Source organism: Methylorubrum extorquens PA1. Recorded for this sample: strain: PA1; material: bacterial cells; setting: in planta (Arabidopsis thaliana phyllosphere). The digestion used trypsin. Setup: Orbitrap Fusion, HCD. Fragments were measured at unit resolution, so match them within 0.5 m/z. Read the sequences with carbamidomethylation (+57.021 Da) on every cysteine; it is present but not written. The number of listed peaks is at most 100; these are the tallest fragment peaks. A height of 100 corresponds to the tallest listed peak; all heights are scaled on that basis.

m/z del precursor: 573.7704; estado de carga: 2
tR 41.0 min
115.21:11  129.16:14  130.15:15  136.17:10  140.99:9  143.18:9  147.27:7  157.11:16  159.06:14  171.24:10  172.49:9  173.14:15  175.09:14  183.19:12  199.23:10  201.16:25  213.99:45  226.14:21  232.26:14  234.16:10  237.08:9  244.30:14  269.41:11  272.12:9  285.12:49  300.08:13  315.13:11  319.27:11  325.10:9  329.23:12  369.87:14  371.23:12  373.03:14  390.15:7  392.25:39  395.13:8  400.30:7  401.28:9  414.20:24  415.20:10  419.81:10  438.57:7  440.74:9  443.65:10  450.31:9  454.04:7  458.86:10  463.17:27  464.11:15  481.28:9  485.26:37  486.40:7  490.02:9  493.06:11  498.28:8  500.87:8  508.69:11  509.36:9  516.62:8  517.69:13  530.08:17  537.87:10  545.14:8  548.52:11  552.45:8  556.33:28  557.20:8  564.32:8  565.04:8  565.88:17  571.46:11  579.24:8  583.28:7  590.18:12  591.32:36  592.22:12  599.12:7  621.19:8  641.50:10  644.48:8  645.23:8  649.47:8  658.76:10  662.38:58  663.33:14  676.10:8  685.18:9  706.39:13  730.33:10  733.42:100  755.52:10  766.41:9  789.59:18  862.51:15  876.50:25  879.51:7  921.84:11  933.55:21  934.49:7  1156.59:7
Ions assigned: {"b1": 115.21, "y1-H2O": 157.11, "y1": 175.09, "y2": 232.26, "b3": 285.12, "y3": 392.25, "b4": 414.20, "y4": 463.17, "b5": 485.26, "b5 M+1": 486.40, "b6": 556.33, "b6 M+1": 557.20, "precursor-H2O^2": 565.04, "y5": 591.32, "y5 M+1": 592.22, "y6": 662.38, "y6 M+1": 663.33, "y7": 733.42, "b8": 755.52, "y8": 862.51, "y9": 933.55, "y9 M+1": 934.49}
Proposed peptides:
1. [Carbamyl]-AVAEAAQACGR (confidence 90%)
Monoisotopic mass: 1145.5248 Da | Error: +1.3 ppm | Explained intensity: 39% | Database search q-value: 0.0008